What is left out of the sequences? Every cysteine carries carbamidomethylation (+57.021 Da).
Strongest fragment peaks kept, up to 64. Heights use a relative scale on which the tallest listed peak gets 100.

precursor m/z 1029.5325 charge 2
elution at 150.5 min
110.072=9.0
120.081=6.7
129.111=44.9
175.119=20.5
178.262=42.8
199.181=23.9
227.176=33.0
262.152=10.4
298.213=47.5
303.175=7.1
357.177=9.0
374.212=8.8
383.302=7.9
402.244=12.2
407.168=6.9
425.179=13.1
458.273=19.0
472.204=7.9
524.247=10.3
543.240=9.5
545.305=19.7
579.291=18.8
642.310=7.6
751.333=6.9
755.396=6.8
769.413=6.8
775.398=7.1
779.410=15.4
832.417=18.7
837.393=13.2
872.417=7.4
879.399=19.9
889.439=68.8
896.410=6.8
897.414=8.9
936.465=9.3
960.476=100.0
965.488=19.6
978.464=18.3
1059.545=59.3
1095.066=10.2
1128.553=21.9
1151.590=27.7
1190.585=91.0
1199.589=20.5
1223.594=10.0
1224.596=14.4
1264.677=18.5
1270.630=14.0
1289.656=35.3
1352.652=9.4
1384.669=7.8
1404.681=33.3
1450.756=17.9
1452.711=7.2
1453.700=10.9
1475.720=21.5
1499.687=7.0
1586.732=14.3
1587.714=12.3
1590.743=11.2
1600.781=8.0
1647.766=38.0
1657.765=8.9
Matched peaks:
- y1 +R, 175.119
- y2 +S, 262.152
- y4 +PV, 458.273
- y5 +S, 545.305
- y7 +TE, 775.398
- y8 +G, 832.417
- y9 +G, 889.439
- y10 +A, 960.476
- y11 +V, 1059.545
- y12 +M, 1190.585
- y13 +V, 1289.656
- y14 +D, 1404.681
- y15 +A, 1475.720
- y16 +D, 1590.743
- y17 +G, 1647.766
- b2 +LI, 227.176
- b3 +A, 298.213
- b8, 769.413
- b17, 1600.781
- y9-NH3, 872.417
- a2, 199.181
- ALGD internal, 357.177
Call: LIALGDADVMVAGGTESPVSR
Estimated probability: 99%
Modifications: none
Mass error: +2.0 ppm
Matched intensity: 55%
Bonds covered: 17 of 20
From protein: 3-oxoacyl-[acyl-carrier-protein] synthase 2 (fabF1, Q2KA88)
Position in protein: 183-203
Organism: Rhizobium etli
Measured neutral mass: 2057.050 Da
Order taken from the database: T15-E16, P18-V19

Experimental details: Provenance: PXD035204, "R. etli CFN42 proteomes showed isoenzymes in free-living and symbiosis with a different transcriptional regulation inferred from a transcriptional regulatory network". Sample organism: Rhizobium etli CFN 42. Sample details: strain: CFN42; material: free-living cells; setting: free-living culture; time: 6 h growth; medium: minimal medium with ammonium chloride and succinate. The protein sample was treated with trypsin for digestion. Instrument and fragmentation method: LTQ, HCD.